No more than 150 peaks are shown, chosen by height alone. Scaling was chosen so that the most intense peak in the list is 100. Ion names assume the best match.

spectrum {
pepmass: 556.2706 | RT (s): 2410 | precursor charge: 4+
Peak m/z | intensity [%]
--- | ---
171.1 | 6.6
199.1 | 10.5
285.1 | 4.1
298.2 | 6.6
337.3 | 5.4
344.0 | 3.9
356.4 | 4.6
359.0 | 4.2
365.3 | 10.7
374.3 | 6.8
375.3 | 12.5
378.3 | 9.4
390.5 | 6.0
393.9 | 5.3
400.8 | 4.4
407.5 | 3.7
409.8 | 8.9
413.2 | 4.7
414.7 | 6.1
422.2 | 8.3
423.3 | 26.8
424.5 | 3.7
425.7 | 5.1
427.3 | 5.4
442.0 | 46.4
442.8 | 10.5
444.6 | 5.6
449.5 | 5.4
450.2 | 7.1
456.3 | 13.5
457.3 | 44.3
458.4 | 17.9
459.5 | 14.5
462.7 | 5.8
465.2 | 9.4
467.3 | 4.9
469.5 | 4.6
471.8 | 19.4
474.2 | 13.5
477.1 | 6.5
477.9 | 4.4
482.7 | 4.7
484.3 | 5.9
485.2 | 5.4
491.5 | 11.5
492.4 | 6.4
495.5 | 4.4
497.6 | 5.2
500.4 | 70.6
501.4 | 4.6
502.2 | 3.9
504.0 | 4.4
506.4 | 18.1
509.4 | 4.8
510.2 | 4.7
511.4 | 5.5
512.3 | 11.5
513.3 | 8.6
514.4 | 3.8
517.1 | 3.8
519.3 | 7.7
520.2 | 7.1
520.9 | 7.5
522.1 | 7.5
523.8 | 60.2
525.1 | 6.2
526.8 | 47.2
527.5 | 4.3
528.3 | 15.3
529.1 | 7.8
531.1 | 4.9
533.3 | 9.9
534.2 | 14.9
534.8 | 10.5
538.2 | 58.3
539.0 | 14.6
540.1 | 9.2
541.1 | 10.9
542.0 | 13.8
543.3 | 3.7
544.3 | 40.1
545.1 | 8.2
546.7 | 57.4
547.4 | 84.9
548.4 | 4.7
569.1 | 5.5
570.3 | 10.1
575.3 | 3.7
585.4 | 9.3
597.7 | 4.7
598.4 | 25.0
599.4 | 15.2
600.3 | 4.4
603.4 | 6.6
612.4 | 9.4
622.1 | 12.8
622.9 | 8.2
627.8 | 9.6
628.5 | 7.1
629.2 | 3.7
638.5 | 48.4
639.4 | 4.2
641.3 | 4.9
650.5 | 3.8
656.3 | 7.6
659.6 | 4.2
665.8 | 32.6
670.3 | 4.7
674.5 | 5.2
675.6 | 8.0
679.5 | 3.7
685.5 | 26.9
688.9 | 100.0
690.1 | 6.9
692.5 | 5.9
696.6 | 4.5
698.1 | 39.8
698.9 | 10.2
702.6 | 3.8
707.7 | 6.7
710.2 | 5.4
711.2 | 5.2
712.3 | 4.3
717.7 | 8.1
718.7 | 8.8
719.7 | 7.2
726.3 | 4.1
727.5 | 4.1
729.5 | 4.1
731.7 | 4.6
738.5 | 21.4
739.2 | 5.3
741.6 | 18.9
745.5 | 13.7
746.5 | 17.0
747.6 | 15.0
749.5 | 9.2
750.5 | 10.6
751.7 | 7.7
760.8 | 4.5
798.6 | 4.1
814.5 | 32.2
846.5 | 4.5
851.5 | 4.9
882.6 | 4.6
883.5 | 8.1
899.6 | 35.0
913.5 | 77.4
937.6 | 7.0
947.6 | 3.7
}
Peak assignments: 471.8 is y9 2+; 638.5 is y12 2+ +YIG; 688.9 is y13 2+ +T; 738.5 is y14 2+ +V; 474.2 is b9 2+; 612.4 is b11 2+ +YI; 746.5 is b14 2+ +GPN; 528.3 is y4-H2O; 570.3 is b6-NH3; 500.4 is y10 2+ or b5
Match: [Carbamidomethyl]-AKDGASC[Carbamidomethyl]VTYIGPNGAGHYVK
Match confidence: 0.40
Alternatives: AK[Carbamidomethyl]DGASC[Carbamidomethyl]VTYIGPNGAGHYVK (prob. 0.10); AKD[Carbamidomethyl]GASC[Carbamidomethyl]VTYIGPNGAGHYVK (prob. 0.05)
Localization is not certain.

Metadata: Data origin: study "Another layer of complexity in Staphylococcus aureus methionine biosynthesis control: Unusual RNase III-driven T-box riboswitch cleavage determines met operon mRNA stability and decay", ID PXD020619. Organism(s): Staphylococcus aureus subsp. aureus str. Newman. Sample details: strain: Newman; material: cells; medium: chemically defined medium without methionine; treatment: methionine addition after methionine deprivation; dose: 10 mM methionine; time: 60 min after methionine addition; method: Orbitrap Elite, label-free. Protein cleavage by trypsin. Peptide fragmentation: CID. Low-resolution MS/MS; allow 0.5 m/z on fragment masses.